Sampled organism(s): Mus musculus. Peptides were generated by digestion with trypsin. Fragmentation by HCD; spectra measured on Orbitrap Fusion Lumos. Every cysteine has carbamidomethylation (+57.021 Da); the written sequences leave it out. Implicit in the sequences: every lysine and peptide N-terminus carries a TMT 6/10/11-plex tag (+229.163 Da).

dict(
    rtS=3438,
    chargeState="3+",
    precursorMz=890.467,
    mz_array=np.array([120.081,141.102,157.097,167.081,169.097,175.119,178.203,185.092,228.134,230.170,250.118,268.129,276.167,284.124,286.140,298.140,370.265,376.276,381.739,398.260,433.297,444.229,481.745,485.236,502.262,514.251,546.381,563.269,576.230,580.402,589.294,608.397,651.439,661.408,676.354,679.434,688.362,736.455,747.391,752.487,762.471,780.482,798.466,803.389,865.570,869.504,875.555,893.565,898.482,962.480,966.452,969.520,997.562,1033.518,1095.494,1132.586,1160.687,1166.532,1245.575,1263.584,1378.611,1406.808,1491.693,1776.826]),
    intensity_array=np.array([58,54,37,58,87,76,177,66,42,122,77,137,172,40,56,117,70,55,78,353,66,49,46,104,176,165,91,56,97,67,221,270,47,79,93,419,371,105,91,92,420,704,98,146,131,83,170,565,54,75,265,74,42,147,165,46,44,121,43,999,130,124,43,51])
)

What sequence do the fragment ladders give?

From precursor m/z 890.467 and charge 3+, the neutral mass comes to 2668.379 Da.

y-ion series, C-terminus onward, starting at 19.018 (water plus a proton):
y1 175.119: +156.101 = R
y2 276.167: +101.048 = T
y4 502.262: +226.095 = a gap consistent with E + P
y5 589.294: +87.032 = S
y6 688.362: +99.068 = V
y7 803.389: +115.027 = D
y8 966.452: +163.063 = Y
y9 1095.494: +129.042 = E
y10 1166.532: +71.038 = A
y11 1263.584: +97.052 = P
y12 1378.611: +115.027 = D
y13 1491.693: +113.082 = L/I
y 1776.826: +285.133 = a gap consistent with E + R, or V + W
The whole peptide (MH+) lies 892.56 above the last y ion, matching a gap, not read here

b-ion ladder, read starting at the N-terminus, from a single proton (1.007):
b2 398.260: +397.253 = a gap consistent with A + P, after taking off the terminal +229.16
b4 608.397: +210.137 = a gap consistent with L/I + P
b5 679.434: +71.037 = A
b6 780.482: +101.048 = T
b7 893.565: +113.083 = L/I
b 1406.808: +513.243 = a gap, not read here

Result: {397.253}{210.137}ATL{285.133}LDPAEYDVS{226.095}TR, incomplete where a mass is shown. Any L could be I.

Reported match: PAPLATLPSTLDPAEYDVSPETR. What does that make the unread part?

(+229.16)-PA weighs 397.253, for the gap of 397.253.
PL weighs 210.137, for the gap of 210.137.
PST weighs 285.132, for the gap of 285.133.
PE weighs 226.095, for the gap of 226.095.
The whole peptide comes to 2668.380 Da, against 2668.379 measured.

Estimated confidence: 99%
Fragment annotation:
y1+	175.12
y2+	276.17
y4+	502.26
y5+	589.29
y6+	688.36
y7+	803.39
y8+	966.45
y9+	1095.49
y10+	1166.53
y11+	1263.58
y12+	1378.61
y13+	1491.69
y16+	1776.83
b2+	398.26
b4+	608.40
b5+	679.43
b6+	780.48
b7+	893.57
b12+	1406.81
y4-NH3+	485.24
y11-H2O+	1245.58
b6-H2O+	762.47
b7-H2O+	875.56
b10-H2O+	1160.69
a2+	370.27
a4+	580.40
a5+	651.44
a6+	752.49
a7+	865.57
AP-CO internal	141.10
PS-CO internal	157.10
PS-H2O internal	167.08
AP internal	169.10
PS internal	185.09
PST-H2O internal	268.13
DPA internal	284.12
PST internal	286.14
PAE internal	298.14
PSTLD internal	514.25
PAEYD internal	576.23
tag ion	230.17